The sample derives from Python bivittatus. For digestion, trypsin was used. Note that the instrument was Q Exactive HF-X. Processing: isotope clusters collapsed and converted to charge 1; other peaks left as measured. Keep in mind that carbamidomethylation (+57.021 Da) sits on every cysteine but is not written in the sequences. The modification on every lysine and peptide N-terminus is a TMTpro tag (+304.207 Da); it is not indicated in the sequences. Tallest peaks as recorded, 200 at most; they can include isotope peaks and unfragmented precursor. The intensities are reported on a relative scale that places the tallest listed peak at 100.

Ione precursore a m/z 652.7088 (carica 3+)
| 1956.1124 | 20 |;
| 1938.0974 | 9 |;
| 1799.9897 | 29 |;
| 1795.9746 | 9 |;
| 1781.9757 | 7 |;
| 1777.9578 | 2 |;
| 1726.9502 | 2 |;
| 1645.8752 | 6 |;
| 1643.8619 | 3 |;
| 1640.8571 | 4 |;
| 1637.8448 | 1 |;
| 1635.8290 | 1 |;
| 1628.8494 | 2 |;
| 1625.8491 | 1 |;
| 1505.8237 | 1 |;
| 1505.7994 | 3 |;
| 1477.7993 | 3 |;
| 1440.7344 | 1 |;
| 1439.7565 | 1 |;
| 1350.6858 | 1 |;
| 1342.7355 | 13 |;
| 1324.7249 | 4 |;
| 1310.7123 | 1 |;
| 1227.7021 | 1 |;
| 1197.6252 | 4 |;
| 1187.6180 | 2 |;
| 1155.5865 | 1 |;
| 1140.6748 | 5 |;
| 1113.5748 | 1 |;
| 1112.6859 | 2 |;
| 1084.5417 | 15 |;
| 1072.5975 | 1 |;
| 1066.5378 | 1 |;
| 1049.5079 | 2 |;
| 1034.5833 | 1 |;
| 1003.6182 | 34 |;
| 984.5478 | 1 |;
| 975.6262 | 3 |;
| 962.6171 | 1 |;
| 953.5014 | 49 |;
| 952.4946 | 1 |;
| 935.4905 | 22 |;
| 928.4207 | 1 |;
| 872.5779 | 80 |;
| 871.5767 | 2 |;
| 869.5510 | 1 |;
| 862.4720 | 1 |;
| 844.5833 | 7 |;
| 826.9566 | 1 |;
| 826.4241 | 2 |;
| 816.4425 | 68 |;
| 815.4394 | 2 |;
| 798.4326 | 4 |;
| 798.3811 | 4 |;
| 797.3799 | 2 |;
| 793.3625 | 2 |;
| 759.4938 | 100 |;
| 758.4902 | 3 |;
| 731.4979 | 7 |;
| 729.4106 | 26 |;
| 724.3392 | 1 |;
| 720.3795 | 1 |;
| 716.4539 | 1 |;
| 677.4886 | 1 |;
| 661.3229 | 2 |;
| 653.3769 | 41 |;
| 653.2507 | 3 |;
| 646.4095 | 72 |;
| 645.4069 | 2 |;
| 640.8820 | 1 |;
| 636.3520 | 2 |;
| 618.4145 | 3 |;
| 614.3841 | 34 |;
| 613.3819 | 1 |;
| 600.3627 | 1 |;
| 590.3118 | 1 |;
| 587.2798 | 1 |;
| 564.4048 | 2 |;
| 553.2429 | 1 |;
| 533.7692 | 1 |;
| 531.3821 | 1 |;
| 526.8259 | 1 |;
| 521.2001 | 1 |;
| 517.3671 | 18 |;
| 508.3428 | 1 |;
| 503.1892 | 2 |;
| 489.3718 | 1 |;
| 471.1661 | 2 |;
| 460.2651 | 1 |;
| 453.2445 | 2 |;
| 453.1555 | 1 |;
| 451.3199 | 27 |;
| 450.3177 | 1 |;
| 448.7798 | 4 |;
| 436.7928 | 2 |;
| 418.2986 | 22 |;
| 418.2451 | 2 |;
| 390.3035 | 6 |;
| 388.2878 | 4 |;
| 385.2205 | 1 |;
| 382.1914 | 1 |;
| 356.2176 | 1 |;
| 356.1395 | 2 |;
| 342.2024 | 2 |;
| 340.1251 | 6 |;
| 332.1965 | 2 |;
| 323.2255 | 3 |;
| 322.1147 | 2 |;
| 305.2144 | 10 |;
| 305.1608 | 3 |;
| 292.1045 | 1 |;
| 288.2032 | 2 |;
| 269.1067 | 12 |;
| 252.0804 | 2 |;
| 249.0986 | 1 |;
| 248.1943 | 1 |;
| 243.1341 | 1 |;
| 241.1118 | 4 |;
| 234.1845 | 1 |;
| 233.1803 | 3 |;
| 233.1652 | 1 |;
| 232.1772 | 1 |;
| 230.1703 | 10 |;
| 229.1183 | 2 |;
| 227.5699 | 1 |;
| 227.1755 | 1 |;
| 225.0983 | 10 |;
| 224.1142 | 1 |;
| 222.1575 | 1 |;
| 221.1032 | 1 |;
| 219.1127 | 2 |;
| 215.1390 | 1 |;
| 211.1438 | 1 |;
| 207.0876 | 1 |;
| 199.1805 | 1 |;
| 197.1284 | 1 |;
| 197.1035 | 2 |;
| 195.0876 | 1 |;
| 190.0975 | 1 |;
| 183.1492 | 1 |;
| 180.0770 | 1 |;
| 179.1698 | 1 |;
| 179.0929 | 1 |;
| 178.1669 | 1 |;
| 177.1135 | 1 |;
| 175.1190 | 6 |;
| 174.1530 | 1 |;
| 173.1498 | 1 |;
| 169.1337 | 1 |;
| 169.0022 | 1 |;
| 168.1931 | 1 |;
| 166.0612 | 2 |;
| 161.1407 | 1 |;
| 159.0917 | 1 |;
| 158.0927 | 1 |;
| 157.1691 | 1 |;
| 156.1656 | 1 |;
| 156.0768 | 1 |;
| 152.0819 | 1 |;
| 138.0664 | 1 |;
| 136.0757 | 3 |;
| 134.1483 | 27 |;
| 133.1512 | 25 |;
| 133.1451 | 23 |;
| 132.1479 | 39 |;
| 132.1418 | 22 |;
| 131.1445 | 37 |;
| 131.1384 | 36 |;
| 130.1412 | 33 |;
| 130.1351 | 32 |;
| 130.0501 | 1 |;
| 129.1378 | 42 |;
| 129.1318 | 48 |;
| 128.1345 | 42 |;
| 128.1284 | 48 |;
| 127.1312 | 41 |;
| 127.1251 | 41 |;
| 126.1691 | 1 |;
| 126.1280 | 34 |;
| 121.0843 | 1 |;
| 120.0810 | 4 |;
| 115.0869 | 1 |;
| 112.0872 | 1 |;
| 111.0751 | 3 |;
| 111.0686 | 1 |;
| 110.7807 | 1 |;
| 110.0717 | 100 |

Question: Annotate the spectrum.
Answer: 451.3199 y1; 614.3841 y2; 729.4106 y3; 816.4425 y4; 953.5014 y5; 1084.5417 y6; 1197.6252 y7; 1310.7123 y8; 1439.7565 y9; 720.3795 y9++; 418.2986 b1; 517.3671 b2; 646.4095 b3; 759.4938 b4; 872.5779 b5; 1003.6182 b6; 1140.6748 b7; 1227.7021 b8; 1342.7355 b9; 1505.7994 b10; 798.4326 y4-H2O; 935.4905 y5-H2O; 1066.5378 y6-H2O; 533.7692 y6-H2O++; 590.3118 y7-H2O++; 1324.7249 b9-H2O; 390.3035 a1; 489.3718 a2; 618.4145 a3; 731.4979 a4; 844.5833 a5; 975.6262 a6; 1112.6859 a7; 1477.7993 a10; 1956.1124 p; 197.1035 int. HS-CO; 199.1805 int. LL-CO; 207.0876 int. HS-H2O; 215.1390 int. EL-CO; 225.0983 int. HS; 227.1755 int. LL; 229.1183 int. VE; 241.1118 int. MH-CO; 243.1341 int. EL; 269.1067 int. MH; 322.1147 int. HSD-H2O; 340.1251 int. HSD; 342.2024 int. VEL; 356.1395 int. MHS; 356.2176 int. ELL; 382.1914 int. LMH; 471.1661 int. MHSD; 503.1892 int. HSDY; 110.0717 immonium H; 136.0757 immonium Y; 305.2144 cleaved tag; 126.1280 reporter ion; 127.1251 reporter ion; 127.1312 reporter ion; 128.1284 reporter ion; 128.1345 reporter ion; 129.1318 reporter ion; 129.1378 reporter ion; 130.1351 reporter ion; 130.1412 reporter ion; 131.1384 reporter ion; 131.1445 reporter ion; 132.1418 reporter ion; 132.1479 reporter ion; 133.1451 reporter ion; 133.1512 reporter ion; 134.1483 reporter ion; 111.0751 immonium H isotope

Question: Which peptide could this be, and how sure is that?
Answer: LVELLMHSDYK
Match confidence: 99%

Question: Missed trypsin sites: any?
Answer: The peptide contains none.

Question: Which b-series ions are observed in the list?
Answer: b1, b2, b3, b4, b5, b6, b7, b8, b9 and b10.

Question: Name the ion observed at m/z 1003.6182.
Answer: m/z 1003.6182 is due to b6, that is, the first 6 residues (LVELLM), charge 1+.

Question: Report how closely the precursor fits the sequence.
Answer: -0.1 ppm, based on a calculated m/z of 652.7088.